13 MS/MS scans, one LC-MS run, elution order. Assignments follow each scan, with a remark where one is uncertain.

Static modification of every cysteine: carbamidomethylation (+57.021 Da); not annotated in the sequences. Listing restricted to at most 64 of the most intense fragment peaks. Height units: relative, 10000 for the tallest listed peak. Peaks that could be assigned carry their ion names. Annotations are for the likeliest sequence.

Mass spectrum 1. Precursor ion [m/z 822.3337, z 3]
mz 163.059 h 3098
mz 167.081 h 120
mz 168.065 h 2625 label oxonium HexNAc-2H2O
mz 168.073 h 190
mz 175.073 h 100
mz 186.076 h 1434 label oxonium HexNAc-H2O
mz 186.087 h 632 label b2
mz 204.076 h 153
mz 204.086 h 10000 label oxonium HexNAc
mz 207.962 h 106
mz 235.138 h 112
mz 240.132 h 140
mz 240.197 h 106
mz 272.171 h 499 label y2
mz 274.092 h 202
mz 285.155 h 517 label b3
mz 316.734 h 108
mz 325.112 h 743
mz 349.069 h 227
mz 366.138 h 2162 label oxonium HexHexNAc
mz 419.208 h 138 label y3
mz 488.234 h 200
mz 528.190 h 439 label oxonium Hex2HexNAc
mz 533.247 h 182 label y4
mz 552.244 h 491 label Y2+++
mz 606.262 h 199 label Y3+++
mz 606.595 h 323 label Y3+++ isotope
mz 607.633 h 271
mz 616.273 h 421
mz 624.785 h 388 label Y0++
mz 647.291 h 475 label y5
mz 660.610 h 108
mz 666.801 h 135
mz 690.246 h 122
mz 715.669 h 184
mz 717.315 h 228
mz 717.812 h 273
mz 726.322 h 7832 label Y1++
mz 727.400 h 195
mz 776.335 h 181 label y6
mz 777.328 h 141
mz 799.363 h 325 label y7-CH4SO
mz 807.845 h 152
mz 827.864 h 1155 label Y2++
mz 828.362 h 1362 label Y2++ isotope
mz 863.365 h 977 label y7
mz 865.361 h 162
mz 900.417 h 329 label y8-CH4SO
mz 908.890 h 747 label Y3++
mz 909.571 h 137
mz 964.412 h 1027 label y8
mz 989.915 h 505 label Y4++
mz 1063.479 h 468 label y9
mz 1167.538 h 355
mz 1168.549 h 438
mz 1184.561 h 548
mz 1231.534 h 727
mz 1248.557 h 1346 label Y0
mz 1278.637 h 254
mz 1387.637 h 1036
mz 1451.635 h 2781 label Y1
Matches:
* ANVTSENNM[Oxidation]PR carrying about 1216 Da of N-glycan of unsettled composition [highly likely]
Precursor neutral mass: 2463.979 Da

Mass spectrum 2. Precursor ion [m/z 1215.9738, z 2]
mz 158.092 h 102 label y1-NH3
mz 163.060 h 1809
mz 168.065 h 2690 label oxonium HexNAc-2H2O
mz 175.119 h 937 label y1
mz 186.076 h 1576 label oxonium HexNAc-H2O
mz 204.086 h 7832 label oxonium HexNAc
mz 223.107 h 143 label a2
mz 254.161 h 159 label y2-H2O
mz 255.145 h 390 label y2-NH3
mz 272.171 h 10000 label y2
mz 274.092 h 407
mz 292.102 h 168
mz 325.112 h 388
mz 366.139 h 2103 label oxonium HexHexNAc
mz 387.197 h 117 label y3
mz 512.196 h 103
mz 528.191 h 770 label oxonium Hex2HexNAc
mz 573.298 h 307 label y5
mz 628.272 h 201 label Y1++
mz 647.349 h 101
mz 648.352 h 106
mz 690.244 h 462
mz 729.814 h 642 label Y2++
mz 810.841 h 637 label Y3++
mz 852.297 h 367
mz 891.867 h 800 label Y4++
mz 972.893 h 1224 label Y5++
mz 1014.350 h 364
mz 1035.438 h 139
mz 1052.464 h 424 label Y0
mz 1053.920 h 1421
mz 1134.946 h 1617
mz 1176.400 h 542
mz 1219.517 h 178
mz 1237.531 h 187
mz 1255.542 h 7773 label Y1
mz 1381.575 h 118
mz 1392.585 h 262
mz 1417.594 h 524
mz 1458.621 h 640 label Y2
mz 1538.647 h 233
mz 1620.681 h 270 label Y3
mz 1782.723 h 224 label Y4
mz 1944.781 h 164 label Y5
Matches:
* SYNDSVDPR, glycosylated (about 1378 Da of glycan, composition uncertain) [highly likely]
Precursor neutral mass: 2429.933 Da

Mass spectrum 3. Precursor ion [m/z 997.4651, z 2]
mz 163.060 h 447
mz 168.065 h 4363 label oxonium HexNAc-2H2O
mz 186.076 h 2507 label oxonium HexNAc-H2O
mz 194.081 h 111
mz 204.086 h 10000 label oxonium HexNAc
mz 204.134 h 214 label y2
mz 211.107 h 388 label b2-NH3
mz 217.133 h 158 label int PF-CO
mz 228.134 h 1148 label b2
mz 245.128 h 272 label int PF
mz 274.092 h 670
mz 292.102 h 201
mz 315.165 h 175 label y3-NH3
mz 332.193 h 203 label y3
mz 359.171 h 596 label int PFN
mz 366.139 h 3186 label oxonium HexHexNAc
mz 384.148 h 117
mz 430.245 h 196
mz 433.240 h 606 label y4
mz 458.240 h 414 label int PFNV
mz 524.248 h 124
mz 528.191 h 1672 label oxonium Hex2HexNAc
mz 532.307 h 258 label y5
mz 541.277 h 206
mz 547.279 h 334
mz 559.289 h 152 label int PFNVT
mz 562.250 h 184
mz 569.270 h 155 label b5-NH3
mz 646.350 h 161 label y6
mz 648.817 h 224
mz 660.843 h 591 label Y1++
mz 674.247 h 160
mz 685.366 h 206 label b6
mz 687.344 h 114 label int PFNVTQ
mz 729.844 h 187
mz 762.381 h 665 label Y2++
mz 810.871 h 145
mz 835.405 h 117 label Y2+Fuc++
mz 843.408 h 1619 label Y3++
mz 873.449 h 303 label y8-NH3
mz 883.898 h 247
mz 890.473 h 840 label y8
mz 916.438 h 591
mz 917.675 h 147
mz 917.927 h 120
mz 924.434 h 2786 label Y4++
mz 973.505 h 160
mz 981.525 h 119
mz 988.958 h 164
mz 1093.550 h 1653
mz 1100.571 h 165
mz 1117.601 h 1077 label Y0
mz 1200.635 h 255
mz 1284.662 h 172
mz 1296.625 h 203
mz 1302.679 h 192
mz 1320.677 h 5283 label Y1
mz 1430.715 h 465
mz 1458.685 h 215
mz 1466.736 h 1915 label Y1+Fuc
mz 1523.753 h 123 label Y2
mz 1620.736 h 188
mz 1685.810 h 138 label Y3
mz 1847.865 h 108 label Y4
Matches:
* VQPFNVTQGK with an N-glycan of about 876 Da, composition not settled [highly likely]
Precursor neutral mass: 1992.916 Da

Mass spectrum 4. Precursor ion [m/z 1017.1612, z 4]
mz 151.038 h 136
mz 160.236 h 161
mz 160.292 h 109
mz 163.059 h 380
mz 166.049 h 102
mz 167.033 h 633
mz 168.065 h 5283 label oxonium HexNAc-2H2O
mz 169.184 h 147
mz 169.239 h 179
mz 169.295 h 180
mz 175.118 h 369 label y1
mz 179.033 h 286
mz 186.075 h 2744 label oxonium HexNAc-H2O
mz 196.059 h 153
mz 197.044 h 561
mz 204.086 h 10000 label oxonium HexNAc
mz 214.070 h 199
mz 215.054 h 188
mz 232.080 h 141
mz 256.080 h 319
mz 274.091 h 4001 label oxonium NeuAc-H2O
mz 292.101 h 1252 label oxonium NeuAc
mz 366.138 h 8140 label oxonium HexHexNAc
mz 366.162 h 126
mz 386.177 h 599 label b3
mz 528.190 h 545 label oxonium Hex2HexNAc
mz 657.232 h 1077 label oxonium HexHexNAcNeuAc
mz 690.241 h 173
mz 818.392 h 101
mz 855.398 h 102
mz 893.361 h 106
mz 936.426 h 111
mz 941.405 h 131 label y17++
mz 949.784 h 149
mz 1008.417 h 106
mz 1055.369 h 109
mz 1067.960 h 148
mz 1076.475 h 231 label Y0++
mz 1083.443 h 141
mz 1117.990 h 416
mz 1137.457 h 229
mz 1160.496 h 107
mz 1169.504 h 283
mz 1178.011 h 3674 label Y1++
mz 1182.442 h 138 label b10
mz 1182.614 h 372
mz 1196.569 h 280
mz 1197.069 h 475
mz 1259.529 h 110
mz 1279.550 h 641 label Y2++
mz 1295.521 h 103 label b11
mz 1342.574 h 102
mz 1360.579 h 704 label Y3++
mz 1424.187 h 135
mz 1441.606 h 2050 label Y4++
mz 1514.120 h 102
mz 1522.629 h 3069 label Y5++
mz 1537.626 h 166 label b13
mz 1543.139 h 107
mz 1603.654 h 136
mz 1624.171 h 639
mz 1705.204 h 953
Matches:
* RNDAGSYECEIQNPASAN[Glycan:HexNAc4Hex5NeuAc1]R [highly likely]
Modified residues: an N-glycan of composition HexNAc4Hex5NeuAc1 on N18
Mass error: -0.3 ppm
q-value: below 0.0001
Precursor neutral mass: 4064.616 Da

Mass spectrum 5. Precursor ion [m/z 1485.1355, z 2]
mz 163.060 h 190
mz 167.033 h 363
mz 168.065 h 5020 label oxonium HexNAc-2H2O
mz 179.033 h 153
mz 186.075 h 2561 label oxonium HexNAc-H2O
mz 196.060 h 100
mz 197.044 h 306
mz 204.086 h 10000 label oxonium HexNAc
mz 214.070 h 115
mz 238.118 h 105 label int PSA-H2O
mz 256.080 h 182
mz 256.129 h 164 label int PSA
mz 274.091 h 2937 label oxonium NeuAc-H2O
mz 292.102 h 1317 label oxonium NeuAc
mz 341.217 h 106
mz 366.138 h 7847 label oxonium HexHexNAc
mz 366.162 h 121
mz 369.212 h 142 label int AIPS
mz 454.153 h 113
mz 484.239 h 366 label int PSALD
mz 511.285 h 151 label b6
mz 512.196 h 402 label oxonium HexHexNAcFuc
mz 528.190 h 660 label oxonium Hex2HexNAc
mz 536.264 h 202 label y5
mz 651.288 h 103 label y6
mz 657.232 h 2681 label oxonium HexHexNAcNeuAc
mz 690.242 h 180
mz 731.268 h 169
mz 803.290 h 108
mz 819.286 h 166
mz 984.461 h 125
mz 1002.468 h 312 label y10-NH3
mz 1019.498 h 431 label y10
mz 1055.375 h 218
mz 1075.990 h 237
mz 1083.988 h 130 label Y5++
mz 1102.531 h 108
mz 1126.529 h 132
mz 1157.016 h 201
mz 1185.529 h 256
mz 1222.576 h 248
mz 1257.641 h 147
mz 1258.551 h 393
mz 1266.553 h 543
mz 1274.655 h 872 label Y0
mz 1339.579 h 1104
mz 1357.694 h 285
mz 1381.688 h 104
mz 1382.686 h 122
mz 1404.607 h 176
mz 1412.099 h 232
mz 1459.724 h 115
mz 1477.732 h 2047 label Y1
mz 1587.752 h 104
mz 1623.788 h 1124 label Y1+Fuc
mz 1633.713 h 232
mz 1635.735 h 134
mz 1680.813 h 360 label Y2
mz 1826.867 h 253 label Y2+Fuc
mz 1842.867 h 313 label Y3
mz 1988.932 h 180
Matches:
* AAIPSALDTN[Glycan:HexNAc3Hex4Fuc1NeuAc1]SSK [highly likely]
Modified residues: an N-glycan of composition HexNAc3Hex4Fuc1NeuAc1 on N10
Mass error: +0.8 ppm
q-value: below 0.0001
Precursor neutral mass: 2968.256 Da

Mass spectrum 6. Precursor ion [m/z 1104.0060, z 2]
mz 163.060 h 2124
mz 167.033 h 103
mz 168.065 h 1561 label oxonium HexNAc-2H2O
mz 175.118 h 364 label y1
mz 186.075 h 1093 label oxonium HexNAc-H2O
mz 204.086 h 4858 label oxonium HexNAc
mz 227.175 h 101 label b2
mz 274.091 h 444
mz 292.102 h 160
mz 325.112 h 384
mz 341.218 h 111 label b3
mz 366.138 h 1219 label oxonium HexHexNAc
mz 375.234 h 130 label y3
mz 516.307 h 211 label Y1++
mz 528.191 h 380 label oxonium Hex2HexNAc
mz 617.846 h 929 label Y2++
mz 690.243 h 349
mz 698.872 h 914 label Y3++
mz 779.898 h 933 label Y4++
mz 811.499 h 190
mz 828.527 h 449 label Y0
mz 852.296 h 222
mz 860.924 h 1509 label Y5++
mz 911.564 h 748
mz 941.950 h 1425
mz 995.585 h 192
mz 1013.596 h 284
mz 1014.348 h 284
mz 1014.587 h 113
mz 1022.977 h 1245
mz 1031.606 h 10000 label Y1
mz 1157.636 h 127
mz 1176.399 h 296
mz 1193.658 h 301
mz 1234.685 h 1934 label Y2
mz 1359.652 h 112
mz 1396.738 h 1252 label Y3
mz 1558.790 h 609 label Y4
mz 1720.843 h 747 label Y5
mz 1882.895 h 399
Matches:
* LLNLTVR, glycosylated (about 1378 Da of glycan, composition uncertain) [highly likely]
Precursor neutral mass: 2205.997 Da

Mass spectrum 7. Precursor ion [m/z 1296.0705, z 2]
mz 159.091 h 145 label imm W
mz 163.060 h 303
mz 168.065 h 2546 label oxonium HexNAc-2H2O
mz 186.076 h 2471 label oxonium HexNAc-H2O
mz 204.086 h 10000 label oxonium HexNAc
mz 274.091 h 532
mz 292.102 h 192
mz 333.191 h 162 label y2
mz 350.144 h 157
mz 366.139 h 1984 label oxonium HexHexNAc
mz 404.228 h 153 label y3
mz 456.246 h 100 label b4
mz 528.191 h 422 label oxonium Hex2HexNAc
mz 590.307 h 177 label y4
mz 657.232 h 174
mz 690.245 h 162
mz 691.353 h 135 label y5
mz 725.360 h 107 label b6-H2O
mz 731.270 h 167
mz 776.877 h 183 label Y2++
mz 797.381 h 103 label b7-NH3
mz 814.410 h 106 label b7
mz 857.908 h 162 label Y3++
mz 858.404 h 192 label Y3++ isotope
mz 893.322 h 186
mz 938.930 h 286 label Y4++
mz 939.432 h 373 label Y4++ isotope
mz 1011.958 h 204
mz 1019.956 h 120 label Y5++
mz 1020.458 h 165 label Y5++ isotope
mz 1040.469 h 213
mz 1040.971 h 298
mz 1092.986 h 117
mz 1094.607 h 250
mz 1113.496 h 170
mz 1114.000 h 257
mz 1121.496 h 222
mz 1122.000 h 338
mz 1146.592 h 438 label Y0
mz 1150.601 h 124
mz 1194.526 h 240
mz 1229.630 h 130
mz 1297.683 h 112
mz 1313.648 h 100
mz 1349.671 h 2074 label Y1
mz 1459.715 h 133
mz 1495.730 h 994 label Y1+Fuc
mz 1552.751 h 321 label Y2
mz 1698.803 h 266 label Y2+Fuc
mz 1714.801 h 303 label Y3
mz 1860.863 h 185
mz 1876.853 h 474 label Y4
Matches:
* VINETWAWK plus an N-glycan near 1445 Da; its composition is open [highly likely]
Precursor neutral mass: 2590.126 Da

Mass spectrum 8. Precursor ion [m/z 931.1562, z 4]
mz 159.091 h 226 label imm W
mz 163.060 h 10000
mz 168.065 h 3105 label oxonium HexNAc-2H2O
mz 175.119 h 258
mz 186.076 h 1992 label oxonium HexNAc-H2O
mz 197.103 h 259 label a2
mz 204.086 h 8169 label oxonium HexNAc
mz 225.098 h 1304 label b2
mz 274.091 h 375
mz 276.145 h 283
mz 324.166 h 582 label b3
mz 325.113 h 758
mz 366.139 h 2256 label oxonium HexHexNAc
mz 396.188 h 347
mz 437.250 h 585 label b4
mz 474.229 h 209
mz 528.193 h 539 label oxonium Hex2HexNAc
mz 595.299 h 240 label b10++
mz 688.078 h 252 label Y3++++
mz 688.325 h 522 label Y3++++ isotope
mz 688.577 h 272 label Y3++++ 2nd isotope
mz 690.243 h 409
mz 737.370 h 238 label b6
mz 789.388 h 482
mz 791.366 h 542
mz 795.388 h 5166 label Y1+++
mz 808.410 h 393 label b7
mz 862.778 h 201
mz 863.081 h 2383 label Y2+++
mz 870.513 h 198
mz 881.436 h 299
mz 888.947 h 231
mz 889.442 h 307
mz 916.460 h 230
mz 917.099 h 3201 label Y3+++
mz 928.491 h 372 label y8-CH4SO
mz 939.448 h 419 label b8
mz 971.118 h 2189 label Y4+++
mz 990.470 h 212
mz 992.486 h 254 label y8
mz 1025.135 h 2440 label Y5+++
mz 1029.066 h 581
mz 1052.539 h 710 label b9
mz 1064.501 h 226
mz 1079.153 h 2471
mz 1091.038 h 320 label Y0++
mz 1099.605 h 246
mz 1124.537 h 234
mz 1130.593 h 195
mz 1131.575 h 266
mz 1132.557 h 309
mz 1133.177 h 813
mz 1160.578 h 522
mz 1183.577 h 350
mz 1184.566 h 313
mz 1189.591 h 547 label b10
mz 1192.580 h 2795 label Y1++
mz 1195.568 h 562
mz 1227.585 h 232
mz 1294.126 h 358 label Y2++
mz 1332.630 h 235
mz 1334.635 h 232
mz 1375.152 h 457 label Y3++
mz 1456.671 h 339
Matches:
* HSVLWNAMIHPLCN[Glycan:HexNAc2Hex7]M[Oxidation]TLK [highly likely]
Modified residues: an N-glycan of composition HexNAc2Hex7 on N14 and oxidation on M15
Mass error: -0.6 ppm
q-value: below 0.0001
Precursor neutral mass: 3720.596 Da

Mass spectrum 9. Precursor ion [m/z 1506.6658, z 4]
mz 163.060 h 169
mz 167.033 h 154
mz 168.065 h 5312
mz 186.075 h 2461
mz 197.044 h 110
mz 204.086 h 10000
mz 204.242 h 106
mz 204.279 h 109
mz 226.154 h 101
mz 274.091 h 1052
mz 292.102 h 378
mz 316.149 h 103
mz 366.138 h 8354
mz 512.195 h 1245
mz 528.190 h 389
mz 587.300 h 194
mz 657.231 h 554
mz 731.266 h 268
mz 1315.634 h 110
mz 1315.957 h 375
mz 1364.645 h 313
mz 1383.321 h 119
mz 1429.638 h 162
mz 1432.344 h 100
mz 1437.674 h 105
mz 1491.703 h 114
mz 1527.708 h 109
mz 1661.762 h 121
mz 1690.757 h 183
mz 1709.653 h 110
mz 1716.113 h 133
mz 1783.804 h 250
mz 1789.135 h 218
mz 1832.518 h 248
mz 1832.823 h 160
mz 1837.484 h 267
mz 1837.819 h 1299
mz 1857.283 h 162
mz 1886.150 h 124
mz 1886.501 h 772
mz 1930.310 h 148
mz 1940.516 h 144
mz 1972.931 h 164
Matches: not identified
Precursor neutral mass: 6022.634 Da

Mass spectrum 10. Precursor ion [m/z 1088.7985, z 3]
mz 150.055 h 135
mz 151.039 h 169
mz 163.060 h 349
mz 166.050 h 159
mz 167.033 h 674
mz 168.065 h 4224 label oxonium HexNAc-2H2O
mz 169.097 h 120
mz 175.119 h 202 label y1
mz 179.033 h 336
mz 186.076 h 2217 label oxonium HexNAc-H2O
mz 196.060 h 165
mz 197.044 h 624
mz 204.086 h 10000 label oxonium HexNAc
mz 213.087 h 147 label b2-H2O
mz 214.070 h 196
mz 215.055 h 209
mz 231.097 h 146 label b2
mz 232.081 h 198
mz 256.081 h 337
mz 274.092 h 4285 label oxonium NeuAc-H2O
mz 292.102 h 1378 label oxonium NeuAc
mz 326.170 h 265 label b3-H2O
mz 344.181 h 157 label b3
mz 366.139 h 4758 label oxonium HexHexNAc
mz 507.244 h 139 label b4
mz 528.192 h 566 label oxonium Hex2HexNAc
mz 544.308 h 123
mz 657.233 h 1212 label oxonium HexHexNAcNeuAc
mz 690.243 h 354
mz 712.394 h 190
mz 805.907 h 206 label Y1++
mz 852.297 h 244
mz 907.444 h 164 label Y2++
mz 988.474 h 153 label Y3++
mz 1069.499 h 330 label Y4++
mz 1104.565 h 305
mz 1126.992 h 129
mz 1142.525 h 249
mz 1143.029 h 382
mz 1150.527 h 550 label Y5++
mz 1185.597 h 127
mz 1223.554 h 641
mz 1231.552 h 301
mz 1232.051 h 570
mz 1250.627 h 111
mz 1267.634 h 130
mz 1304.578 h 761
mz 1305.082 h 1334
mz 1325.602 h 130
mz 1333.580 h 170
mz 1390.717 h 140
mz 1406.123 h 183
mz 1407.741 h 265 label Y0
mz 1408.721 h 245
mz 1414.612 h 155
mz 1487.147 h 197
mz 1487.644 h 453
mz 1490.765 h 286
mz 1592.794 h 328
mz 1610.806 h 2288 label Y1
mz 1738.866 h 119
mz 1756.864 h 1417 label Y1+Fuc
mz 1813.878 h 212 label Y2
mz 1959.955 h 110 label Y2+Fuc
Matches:
* ETIYPN[Glycan:HexNAc3Hex5Fuc1NeuAc1]ASLLMR [highly likely]
Modified residues: an N-glycan of composition HexNAc3Hex5Fuc1NeuAc1 on N6
Mass error: -1.4 ppm
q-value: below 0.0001
Precursor neutral mass: 3263.374 Da

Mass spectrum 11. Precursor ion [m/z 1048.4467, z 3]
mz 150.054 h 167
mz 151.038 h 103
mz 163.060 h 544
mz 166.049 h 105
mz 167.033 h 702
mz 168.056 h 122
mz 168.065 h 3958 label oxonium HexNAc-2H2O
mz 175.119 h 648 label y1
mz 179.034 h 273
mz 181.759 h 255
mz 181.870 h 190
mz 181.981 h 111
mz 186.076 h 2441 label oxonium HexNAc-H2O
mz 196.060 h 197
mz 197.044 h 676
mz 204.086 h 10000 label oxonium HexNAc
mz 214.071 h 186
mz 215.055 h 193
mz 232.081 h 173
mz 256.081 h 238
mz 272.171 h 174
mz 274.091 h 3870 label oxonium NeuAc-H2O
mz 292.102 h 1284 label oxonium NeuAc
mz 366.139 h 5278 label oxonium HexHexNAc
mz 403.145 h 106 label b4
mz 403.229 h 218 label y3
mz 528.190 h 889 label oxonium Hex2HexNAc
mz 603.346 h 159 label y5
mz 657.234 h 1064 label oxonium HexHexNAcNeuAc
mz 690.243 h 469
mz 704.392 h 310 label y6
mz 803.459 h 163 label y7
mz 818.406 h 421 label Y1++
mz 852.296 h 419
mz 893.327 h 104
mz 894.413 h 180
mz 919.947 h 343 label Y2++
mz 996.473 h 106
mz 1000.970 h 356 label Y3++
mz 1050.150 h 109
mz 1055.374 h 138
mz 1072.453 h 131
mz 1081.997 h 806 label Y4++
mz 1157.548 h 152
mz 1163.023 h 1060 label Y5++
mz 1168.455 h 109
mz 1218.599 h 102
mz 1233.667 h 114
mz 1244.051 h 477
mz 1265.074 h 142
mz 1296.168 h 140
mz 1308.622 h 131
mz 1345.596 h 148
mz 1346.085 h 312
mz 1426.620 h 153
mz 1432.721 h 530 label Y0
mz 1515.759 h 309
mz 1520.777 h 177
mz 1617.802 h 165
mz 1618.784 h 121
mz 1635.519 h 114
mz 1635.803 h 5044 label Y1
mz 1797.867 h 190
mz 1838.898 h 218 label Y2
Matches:
* DTGELN[Glycan:HexNAc3Hex5NeuAc1]VTSILDR [highly likely]
Modified residues: an N-glycan of composition HexNAc3Hex5NeuAc1 on N6
Mass error: +0.0 ppm
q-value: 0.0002
Precursor neutral mass: 3142.318 Da

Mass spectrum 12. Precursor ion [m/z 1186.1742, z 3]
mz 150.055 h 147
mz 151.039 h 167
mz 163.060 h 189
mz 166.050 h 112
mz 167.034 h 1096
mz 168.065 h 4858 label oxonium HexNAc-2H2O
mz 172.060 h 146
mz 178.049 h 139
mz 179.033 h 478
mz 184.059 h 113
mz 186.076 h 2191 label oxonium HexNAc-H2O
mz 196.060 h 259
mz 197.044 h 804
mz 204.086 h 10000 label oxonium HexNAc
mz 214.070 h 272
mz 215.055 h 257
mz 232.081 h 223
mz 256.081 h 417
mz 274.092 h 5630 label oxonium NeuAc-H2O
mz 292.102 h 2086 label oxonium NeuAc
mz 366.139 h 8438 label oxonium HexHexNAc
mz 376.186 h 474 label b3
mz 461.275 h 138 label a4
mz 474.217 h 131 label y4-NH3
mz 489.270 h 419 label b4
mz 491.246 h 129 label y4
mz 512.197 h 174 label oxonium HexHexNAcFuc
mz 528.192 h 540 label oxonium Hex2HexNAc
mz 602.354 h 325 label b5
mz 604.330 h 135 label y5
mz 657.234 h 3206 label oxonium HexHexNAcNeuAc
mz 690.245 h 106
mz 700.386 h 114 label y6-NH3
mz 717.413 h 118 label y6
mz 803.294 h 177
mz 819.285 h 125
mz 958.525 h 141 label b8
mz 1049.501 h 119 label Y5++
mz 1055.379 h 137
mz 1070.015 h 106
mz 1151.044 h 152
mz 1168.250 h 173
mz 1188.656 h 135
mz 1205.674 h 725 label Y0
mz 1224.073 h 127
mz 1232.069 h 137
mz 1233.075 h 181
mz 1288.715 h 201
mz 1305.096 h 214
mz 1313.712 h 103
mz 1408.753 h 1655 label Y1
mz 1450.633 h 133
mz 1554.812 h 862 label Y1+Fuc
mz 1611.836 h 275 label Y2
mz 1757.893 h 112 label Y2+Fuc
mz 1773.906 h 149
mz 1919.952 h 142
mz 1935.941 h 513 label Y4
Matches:
* LDFIILN[Glycan:HexNAc4Hex5Fuc1NeuAc2]ETK [highly likely]
Modified residues: an N-glycan of composition HexNAc4Hex5Fuc1NeuAc2 on N7
Mass error: +0.0 ppm
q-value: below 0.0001
Precursor neutral mass: 3555.501 Da

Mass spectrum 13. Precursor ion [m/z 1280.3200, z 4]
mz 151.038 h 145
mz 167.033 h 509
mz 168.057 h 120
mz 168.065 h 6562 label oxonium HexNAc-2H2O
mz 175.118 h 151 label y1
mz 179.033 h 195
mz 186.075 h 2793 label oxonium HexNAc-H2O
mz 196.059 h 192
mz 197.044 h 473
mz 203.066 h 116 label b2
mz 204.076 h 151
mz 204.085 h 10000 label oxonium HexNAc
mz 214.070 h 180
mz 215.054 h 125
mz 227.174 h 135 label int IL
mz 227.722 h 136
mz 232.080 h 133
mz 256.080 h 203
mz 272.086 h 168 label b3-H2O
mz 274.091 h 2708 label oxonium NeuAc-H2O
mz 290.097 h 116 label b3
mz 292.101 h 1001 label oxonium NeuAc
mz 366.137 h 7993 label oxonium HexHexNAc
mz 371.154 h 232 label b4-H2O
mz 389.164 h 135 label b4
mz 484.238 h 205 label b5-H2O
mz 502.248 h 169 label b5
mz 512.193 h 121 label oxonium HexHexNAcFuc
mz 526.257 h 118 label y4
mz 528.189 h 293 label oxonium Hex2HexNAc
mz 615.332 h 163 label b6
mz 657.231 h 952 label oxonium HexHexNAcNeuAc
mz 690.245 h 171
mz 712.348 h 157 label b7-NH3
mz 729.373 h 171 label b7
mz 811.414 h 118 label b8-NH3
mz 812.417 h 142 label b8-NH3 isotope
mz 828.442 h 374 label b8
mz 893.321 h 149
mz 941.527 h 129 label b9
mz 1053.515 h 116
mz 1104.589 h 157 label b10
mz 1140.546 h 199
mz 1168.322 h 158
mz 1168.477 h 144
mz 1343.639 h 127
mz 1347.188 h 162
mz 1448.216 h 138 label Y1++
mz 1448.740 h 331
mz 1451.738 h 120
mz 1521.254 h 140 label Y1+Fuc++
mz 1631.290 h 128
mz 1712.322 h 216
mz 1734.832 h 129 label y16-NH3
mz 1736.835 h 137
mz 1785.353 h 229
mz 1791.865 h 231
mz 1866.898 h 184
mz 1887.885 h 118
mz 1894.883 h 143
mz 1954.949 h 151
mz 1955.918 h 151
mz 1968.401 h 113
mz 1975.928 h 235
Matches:
* SDSVILNVLYGPDAPTISPLN[Glycan:HexNAc5Hex6Fuc1NeuAc1]TSYR picked at isotope +1 [highly likely]
Modified residues: an N-glycan of composition HexNAc5Hex6Fuc1NeuAc1 on N21
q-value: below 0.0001
Precursor neutral mass: 5117.251 Da (M+1 peak)

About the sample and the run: Digestion enzyme: trypsin. Fragmentation = HCD.